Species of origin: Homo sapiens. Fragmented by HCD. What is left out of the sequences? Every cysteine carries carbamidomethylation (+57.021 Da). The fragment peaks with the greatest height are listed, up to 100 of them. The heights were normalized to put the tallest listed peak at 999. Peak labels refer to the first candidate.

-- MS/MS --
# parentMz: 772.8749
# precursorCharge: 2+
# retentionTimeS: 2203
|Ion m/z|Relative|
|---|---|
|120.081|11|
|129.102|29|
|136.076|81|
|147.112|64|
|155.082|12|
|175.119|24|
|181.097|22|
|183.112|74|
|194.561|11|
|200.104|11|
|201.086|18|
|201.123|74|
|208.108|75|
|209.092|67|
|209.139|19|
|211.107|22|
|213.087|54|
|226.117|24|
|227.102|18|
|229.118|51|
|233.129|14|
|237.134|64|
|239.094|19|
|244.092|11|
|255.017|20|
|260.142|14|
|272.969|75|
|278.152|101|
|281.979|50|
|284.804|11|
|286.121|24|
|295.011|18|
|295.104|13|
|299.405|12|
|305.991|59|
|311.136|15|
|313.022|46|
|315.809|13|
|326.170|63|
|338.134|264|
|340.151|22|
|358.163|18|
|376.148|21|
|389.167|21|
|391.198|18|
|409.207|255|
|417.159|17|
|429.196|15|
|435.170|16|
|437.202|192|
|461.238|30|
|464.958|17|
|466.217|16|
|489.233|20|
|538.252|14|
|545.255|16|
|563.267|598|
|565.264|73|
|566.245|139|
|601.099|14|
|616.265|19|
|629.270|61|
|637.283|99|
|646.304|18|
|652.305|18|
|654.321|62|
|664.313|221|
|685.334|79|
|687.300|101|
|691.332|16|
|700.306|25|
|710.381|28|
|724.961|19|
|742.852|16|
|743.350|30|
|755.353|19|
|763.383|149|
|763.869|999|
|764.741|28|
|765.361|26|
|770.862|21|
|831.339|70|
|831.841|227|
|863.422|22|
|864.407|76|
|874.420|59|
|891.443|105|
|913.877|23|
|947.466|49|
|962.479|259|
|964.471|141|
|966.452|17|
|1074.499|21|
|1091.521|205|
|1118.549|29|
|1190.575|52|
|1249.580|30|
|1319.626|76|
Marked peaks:
129.102 → y1-H2O
147.112 → y1
155.082 → PG internal
183.112 → VT-H2O internal
200.104 → AQ internal
201.086 → EA internal
201.123 → VT internal
208.108 → b2-H2O
209.092 → b2-NH3
211.107 → EV-H2O internal
226.117 → b2
227.102 → PE internal
229.118 → EV internal
260.142 → y2-H2O
278.152 → y2
286.121 → PGM internal
326.170 → PEV internal
338.134 → b3-NH3
340.151 → EVE-H2O internal
358.163 → EVE internal
417.159 → PGMM internal
429.196 → EVEA internal
437.202 → b4-NH3
466.217 → y4
563.267 → y5
565.264 → b5-H2O
566.245 → b5-NH3
637.283 → b6-NH3
646.304 → y6-H2O
654.321 → b6
664.313 → y6
763.383 → y7
763.869 → p-H2O++
863.422 → b8-H2O
864.407 → b8-NH3
874.420 → y8-NH3
891.443 → y8
962.479 → y9
964.471 → b9-H2O
1074.499 → y10-NH3
1091.521 → y10
1118.549 → b11-H2O
1190.575 → y11
1249.580 → b12-H2O
1319.626 → y12
Top candidate: QPEVEAQVTPGMMK, high, 99%
PTMs: none; Precursor error: -1.4 ppm; Share of listed intensity explained: 70%; Bonds covered: 11 of 13; From protein: Thioredoxin domain-containing protein 3 (NME8, Q8N427); Measured neutral mass: 1543.735 Da; Order taken from the database: Q1-P2, G11-M12